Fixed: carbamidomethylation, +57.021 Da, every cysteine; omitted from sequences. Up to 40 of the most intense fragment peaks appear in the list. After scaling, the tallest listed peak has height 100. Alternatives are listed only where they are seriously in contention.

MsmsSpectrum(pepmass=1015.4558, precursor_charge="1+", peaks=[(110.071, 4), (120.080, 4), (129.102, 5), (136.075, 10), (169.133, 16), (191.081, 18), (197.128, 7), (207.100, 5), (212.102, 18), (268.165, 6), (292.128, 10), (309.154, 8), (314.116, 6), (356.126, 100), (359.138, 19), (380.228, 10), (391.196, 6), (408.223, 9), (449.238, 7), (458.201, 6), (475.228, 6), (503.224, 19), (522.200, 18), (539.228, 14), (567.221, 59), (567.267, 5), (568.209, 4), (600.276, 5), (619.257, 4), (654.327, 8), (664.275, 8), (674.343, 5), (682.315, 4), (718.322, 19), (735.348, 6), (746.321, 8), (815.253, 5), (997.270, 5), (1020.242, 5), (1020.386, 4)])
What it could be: {"[-17.0265]-QPM[+15.9949]PNPVAY": "90%"}
PTMs: cyclisation to pyroglutamate on the N-terminus and oxidation on M3
Calculated monoisotopic mass: 1014.4481 Da
Error: +0.4 ppm
Bonds covered: 3 of 8
Observed mass: 1014.449 Da
Annotated peaks:
136.075	immonium Y
268.165	int(PVA)
292.128	b3-CH4SO
309.154	int(PNP)
356.126	b3
359.138	int(M[+15.9949]PN)
408.223	int(PNPV)
449.238	y4
503.224	b5-CH4SO
539.228	a5
567.221	b5
600.276	b6-CH4SO
664.275	b6
746.321	b7-NH3

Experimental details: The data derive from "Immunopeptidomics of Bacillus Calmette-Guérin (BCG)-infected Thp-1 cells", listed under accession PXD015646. The sample: organism: Homo sapiens infected with Mycobacterium bovis BCG; strain: THP-1; material: macrophage-like cells (PMA-differentiated); treatment: infection with BCG-GFP; extract: HLA class I-bound peptides (W6/32 immunoprecipitation); fraction: pooled odd HPLC fractions. Protease digestion: not performed. Measurements were performed with Orbitrap Fusion Lumos as the instrument.